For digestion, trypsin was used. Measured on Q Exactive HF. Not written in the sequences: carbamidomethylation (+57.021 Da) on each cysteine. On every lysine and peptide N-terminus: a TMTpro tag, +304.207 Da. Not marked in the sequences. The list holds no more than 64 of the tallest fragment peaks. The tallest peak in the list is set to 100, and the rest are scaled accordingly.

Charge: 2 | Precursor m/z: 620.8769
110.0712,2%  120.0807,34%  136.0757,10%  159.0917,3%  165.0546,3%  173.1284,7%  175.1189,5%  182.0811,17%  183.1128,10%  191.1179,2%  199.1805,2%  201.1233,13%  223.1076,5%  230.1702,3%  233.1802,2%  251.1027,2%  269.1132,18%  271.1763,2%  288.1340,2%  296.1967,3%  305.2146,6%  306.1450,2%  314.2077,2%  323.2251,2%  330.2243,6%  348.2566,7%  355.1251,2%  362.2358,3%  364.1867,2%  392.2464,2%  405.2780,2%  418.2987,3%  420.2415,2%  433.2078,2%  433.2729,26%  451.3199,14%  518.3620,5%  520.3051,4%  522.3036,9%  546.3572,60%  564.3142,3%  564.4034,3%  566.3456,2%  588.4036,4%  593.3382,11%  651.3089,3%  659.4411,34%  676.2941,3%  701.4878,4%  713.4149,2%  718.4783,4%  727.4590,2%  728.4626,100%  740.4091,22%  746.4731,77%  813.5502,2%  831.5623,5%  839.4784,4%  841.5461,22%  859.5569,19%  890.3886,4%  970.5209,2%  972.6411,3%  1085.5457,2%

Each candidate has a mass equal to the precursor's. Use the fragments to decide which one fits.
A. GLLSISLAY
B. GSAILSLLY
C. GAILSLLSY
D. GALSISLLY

Option: C; peptide: GAILSLLSY. Number of matched b and y ions: 3 for A, 4 for B, 9 for C and 5 for D.

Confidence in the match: 99%
Interpreted peaks:
728.4626 b5-H2O
746.4731 b5
546.3572 b3
659.4411 b4
433.2729 b2
841.5461 b6-H2O
859.5569 b6
269.1132 y2
182.0811 y1
201.1233 internal-LS
183.1128 internal-LS-H2O
136.0757 Y immonium
173.1284 internal-LS-CO
305.2146 whole tag
518.3620 a3
831.5623 a6
718.4783 a5
362.2358 b1
296.1967 internal-ILS-H2O
972.6411 b7
251.1027 y2-H2O
364.1867 y3-H2O
405.2780 a2
314.2077 internal-ILS